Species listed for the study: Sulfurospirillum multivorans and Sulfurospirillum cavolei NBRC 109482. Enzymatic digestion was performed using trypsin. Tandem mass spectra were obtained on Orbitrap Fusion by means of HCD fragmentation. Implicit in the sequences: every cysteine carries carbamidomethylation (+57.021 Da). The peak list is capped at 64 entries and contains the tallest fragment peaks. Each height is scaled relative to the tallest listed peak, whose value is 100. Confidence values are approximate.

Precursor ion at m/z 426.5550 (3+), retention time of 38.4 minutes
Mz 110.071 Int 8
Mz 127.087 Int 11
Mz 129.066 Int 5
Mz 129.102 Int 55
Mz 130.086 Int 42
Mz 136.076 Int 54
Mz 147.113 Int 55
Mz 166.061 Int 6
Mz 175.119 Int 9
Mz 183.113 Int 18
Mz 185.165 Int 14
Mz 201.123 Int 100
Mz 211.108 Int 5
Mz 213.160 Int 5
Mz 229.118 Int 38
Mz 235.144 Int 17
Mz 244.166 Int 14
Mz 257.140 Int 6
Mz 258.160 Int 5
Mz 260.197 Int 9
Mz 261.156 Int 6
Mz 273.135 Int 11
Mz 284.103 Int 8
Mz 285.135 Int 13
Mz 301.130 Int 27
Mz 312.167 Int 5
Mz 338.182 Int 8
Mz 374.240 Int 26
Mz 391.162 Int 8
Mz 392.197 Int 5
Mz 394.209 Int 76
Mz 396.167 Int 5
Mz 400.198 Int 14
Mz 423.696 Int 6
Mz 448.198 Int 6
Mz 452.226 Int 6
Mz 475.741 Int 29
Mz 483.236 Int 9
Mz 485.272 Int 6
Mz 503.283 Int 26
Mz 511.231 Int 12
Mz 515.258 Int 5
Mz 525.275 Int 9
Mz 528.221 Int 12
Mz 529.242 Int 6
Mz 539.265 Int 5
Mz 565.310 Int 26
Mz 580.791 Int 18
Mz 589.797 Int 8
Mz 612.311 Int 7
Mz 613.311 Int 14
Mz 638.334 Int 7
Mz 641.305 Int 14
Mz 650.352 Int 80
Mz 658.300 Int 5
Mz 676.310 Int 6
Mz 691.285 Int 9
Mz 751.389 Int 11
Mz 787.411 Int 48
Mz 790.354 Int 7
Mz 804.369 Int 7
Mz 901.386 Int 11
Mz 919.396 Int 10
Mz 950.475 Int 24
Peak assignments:
ion	m/z
y1 +K	147.113
y2 +I	260.197
y4 +GG	374.240
y5 +E	503.283
y6 +F	650.352
y7 +H	787.411
y7++	394.209
y8 +Y	950.475
y8++	475.741
y9++ +V	525.275
y10++ +E	589.797
b2 +VE	229.118
y1-H2O	129.102
y1-NH3	130.086
y5-H2O	485.272
y10-H2O++	580.791
b2-H2O	211.108
a2	201.123
internal-HF-CO	257.140
internal-YH-CO	273.135
internal-HF	285.135
internal-YH	301.130
internal-FEGG	391.162
internal-VYH	400.198
internal-YHF	448.198
internal-EVYH	529.242
imm H	110.071
imm Y	136.076
Sequences that fit: {"VEVYHFEGGIK": 0.99}
Formula: C60H88N14O17; Monoisotopic mass: 1276.6452 Da; Explained intensity: 71%; Cleavages seen: 9 of 10; Protein: DNA gyrase subunit B (gyrB, A0AA86E118); Protein's organism: Sulfurospirillum multivorans; Neutral mass: 1276.643 Da; Order not fixed by the main ion series: none